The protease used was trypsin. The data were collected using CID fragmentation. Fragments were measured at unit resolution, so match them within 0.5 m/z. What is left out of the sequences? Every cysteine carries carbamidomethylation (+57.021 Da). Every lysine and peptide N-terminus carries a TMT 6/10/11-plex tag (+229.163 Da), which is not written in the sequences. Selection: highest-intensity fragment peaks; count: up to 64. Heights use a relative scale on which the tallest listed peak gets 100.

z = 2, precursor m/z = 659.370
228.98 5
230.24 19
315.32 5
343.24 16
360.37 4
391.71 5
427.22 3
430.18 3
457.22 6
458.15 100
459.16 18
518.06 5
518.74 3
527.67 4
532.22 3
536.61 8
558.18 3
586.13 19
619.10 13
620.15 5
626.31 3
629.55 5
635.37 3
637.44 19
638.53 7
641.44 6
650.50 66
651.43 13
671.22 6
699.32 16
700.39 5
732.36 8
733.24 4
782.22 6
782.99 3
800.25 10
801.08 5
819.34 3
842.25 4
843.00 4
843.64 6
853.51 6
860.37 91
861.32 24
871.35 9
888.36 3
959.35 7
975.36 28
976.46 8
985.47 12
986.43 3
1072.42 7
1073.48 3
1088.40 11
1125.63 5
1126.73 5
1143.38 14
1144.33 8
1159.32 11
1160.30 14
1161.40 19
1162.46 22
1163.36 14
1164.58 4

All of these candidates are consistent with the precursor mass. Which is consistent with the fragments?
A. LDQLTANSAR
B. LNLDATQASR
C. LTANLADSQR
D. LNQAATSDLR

LDQLTANSAR, option A.

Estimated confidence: firm, 99%
Peak labels:
228.98 y2-NH3
343.24 b1
458.15 b2
459.16 b2 iso1
518.06 y5
558.18 a3
586.13 b3
619.10 y6
620.15 y6 iso1
650.50 prec-H2O^2
671.22 a4
699.32 b4
700.39 b4 iso1
732.36 y7
733.24 y7 iso1
782.22 b5-H2O
800.25 b5
801.08 b5 iso1
842.25 y8-H2O
853.51 b6-H2O
860.37 y8
861.32 y8 iso1
871.35 b6
975.36 y9
976.46 y9 iso1
985.47 b7
986.43 b7 iso1
1072.42 b8
1073.48 b8 iso1
1125.63 b9-H2O
1143.38 b9
1144.33 b9 iso1